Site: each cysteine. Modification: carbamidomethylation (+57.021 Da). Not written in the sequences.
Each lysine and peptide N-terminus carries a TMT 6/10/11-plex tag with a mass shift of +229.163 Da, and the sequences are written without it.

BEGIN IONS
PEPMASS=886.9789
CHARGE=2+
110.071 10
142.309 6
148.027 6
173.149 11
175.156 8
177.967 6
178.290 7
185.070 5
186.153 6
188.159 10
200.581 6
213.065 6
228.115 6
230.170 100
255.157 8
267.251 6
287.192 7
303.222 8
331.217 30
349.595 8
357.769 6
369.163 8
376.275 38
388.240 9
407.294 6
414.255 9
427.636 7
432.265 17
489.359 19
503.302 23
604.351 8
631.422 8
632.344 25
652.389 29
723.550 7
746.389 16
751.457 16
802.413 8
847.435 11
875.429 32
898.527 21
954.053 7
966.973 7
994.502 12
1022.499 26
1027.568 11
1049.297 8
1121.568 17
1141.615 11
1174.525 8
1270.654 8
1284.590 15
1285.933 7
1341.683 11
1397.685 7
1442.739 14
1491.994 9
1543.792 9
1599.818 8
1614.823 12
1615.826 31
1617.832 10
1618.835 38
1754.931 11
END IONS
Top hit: TTAENEFVM[+31.9898]LK
Match probability: 90%
Modified residues: dioxidation on M9
Molecular formula: C72[13C]8H131N15[15N]2O25S
Share of listed intensity explained: 61%
Bond coverage: 10 of 10
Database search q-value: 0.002
Residues whose order the peaks leave open: none
Explained peaks: whole tag at 230.17; a1 at 303.22; b1 at 331.22; y1 at 376.28; b2-18 at 414.26; b2 at 432.27; y2 at 489.36; b3 at 503.30; a4 at 604.35; b4 at 632.34; y3 at 652.39; b5 at 746.39; y4 at 751.46; a6 at 847.44; b6 at 875.43; y5 at 898.53; a7 at 994.50; b7 at 1022.50; y6 at 1027.57; b8 at 1121.57; y7 at 1141.62; y8 at 1270.65; b9 at 1284.59; y9 at 1341.68; b10 at 1397.69; y10 at 1442.74

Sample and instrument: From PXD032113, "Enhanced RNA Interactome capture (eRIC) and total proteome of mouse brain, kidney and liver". Taxonomy: Mus musculus. Sample details: strain: C57BL/6J; genotype: wild type. The protein sample was treated with trypsin for digestion. MS used: Orbitrap Fusion Lumos.